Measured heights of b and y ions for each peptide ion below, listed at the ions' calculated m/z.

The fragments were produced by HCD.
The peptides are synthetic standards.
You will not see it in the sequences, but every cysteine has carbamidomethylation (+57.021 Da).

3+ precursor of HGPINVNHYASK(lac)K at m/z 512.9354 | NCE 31
147.11		1000 y1
195.09		310 b2
260.14		23 b5++
309.67		9 b6++
347.23		31 y2
403.21		78 y6++
405.22		34 b4
434.26		61 y3
435.22		175 b8++
505.30		209 y4
516.75		46 b9++
519.27		78 b5
552.27		51 b10++
566.79		45 y9++
595.79		14 b11++
618.34		119 b6
668.36		161 y5
671.86		44 y11++
700.37		145 y12++
732.38		99 b7
805.42		38 y6
869.44		10 b8
919.46		84 y7
1132.57		20 y9
1190.57		3 b11

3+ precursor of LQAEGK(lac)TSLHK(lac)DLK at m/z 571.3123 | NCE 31
147.11		538 y1
242.15		1000 b2
260.20		746 y2
313.19		170 b3
375.22		109 y3
400.71		9 b7++
444.23		116 b8++
507.28		189 y8++
569.30		12 b10++
575.34		213 y4
607.34		154 y9++
635.85		542 y10++
699.37		30 b6
700.38		352 y11++
712.40		188 y5
735.89		836 y12++
783.41		29 b13++
799.92		51 y13++
825.48		90 y6
912.51		306 y7
1013.56		476 y8
1137.59		3 b10
1213.68		29 y9
1270.70		61 y10

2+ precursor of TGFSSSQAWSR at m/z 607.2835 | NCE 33
159.08		157 b2
175.12		496 y1
262.15		117 y2
306.14		104 b3
393.18		35 b4
448.23		107 y3
519.27		210 y4
647.33		138 y5
734.36		286 y6
821.39		572 y7
908.42		1000 y8
1055.49		148 y9
1112.51		81 y10

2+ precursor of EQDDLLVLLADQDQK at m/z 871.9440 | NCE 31
147.11		104 y1
258.11		381 b2
275.17		275 y2
390.20		245 y3
488.16		229 b4
515.28		20 y9++
518.26		260 y4
601.25		235 b5
633.28		460 y5
704.32		774 y6
714.33		139 b6
743.39		5 y13++
813.40		107 b7
817.41		604 y7
926.48		27 b8
930.49		1000 y8
1029.56		604 y9
1039.57		18 b9
1110.60		2 b10
1142.64		392 y10
1225.63		8 b11
1255.73		105 y11
1370.75		42 y12
1485.78		78 y13

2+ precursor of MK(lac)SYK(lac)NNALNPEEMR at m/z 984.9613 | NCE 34
175.12		1000 y1
306.16		235 y2
332.16		336 b2
419.20		310 b3
435.20		87 y3
564.24		54 y4
661.30		672 y5
775.34		253 y6
888.42		240 y7
959.46		154 y8
1073.50		167 y9
1187.55		200 y10
1387.66		159 y11